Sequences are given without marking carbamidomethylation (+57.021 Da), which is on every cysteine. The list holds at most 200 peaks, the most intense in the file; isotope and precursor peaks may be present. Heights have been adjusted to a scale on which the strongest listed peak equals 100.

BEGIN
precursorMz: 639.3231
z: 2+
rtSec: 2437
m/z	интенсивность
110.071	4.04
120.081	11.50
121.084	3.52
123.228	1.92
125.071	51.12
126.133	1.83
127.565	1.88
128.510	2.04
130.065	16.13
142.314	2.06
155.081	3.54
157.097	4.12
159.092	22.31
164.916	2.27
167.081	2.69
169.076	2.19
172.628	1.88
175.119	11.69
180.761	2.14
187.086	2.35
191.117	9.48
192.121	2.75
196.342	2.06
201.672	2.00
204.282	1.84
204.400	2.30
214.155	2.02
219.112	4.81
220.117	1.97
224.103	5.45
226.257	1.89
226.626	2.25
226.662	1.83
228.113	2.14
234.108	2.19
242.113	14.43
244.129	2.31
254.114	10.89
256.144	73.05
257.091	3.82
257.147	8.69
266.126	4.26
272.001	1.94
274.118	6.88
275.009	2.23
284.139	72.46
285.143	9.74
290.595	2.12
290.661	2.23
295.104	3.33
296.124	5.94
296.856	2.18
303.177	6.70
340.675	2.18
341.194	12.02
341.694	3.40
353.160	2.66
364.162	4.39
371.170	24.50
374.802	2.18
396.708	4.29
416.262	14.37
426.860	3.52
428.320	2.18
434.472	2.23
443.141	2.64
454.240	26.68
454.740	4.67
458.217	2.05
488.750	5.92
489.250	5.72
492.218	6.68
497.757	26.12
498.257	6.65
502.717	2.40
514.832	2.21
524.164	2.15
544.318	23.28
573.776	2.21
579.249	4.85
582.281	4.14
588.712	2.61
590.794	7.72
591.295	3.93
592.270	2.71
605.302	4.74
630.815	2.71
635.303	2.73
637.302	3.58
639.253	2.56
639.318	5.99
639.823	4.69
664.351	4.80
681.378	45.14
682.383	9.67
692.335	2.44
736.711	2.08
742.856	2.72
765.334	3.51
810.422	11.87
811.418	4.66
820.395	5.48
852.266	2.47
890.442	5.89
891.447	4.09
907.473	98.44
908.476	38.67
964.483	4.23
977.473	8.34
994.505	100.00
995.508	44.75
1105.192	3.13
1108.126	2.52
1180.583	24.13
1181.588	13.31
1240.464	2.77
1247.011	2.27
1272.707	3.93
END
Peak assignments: Imm-H (110.07), Imm-W (159.09), y1 (175.12), a2 (256.14), a2 isotope (257.15), b2-H2O (266.13), int(WS) (274.12), b2 (284.14), b2 isotope (285.14), y2 (303.18), y5++ (341.19), y5++ isotope (341.69), b3-H2O (353.16), int(PEH) (364.16), b3 (371.17), y6-H2O++ (396.71), y3 (416.26), y7++ (454.24), y7++ isotope (454.74), y8-H2O++ (488.75), y8-H2O++ isotope (489.25), int(PEHQ) (492.22), y8++ (497.76), y8++ isotope (498.26), y4 (544.32), y9-NH3++ (582.28), y9++ (590.79), y9++ isotope (591.30), int(PEHQL) (605.30), precursor-NH3++ (630.82), precursor++ (639.32), precursor++ isotope (639.82), y5-NH3 (664.35), y5 (681.38), y5 isotope (682.38), y6 (810.42), y6 isotope (811.42), y7-NH3 (890.44), y7-NH3 isotope (891.45), y7 (907.47), y7 isotope (908.48), y8-NH3 (977.47), y8 (994.51), y8 isotope (995.51), y9 (1180.58), y9 isotope (1181.59)
Putative peptide: PWSPEHQLQR
Estimated probability: 99%
Mods: none | Share of listed intensity explained: 74% | Backbone bonds with an ion: 9 of 9 | Observed mass: 1276.632 Da

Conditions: Sampled organism(s): Homo sapiens. Sample conditions: clinical group: histologically normal; time: adult; material: urinary bladder; extract: basic reversed-phase peptide fractionation; method: basic reversed-phase fractionation, LTQ Orbitrap Elite; fraction: 12. Which fragmentation method? HCD.